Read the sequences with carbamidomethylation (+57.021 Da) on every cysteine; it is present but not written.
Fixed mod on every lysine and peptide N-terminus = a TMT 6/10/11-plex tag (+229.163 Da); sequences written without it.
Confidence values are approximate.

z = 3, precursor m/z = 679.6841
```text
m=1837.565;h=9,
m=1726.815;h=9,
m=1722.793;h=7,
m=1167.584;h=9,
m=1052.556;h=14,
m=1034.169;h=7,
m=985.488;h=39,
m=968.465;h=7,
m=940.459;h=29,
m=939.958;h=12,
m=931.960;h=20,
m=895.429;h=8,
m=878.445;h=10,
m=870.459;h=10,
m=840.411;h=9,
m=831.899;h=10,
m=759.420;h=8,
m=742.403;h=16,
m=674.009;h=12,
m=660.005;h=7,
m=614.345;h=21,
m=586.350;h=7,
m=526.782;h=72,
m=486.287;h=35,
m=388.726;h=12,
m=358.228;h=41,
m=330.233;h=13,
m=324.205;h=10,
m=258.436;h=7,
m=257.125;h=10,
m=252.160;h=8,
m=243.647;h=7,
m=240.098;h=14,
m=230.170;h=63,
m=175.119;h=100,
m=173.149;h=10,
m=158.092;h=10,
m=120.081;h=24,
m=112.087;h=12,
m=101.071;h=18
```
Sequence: QQQQQDFEEKDR
Reliability: very strong
Chemical formula: C80[13C]8H139N23[15N]2O30
Monoisotopic mass: 2036.0329 Da
Error: -1.2 ppm
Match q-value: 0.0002
Observed mass: 2036.030 Da
Residues whose order the peaks leave open: F7-E8, K10-D11
Peak identities: imm Q at 101.071 | imm R-17 at 112.087 | imm F at 120.081 | y1-17 at 158.092 | y1 at 175.119 | whole tag at 230.170 | int QQ at 257.125 | y3^2 at 324.205 | a1 at 330.233 | b1 at 358.228 | y4^2 at 388.726 | b2 at 486.287 | y6^2 at 526.782 | a3 at 586.350 | b3 at 614.345 | parent-17^3 at 674.009 | b4 at 742.403 | y4-17 at 759.420 | y11-17^2 at 831.899 | y11^2 at 840.411 | b5 at 870.459 | b11^2 at 931.960 | b6-17 at 968.465 | b6 at 985.488 | y6 at 1052.556 | y7 at 1167.584

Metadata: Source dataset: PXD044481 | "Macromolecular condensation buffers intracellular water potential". Species: Mus musculus. Recorded for this sample: material: primary lung fibroblasts; tmt channels: control, hypoosmotic, hyperosmotic, low temperature, high temperature (duplicates) mixed in one run. Proteins were digested with trypsin. The measurements used Q Exactive as the mass spectrometer and HCD for fragmentation.